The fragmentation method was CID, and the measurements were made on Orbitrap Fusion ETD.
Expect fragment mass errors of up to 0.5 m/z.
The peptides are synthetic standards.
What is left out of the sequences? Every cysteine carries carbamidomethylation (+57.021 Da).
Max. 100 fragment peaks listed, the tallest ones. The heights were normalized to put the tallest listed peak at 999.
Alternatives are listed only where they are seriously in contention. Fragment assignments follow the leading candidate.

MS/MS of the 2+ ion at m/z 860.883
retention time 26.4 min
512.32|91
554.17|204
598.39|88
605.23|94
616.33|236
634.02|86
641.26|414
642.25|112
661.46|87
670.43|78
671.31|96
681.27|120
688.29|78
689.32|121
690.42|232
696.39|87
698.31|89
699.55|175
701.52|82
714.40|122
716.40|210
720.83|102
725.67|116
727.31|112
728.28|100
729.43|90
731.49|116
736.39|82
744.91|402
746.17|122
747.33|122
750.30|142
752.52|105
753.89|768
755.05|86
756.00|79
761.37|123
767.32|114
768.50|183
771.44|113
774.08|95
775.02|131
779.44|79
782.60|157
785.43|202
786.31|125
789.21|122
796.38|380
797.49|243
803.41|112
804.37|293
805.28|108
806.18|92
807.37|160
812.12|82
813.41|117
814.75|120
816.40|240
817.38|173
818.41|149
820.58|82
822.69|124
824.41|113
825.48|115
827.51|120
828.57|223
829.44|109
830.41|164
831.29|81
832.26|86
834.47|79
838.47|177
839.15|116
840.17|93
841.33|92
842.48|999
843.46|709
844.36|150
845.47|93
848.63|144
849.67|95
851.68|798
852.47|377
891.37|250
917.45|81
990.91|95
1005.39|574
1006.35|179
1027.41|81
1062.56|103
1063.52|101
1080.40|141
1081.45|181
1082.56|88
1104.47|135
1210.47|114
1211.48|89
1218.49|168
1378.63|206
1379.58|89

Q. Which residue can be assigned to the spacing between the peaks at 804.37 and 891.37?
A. The residue matching the gap of 87.00 is serine (S), residue mass 87.03.

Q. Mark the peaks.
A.
554.17 y4+
641.26 y5+ +S
804.37 y6+ +Y
891.37 y7+ +S
1005.39 y8+ +N
1104.47 y9+ +V
1218.49 y10+ +N
1378.63 y11+ +C
753.89 y12++ +Q
716.40 b6+
830.41 b7+ +N
917.45 b8+ +S
1080.40 b9+ +Y
744.91 y12-H2O++
698.31 b6-H2O+
688.29 a6+
851.68 p-H2O++
642.25 y5+ isotope
805.28 y6+ isotope
831.29 b7+ isotope
1006.35 y8+ isotope
1379.58 y11+ isotope

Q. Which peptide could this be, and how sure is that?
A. TLQCNVNSYSSYER (99%)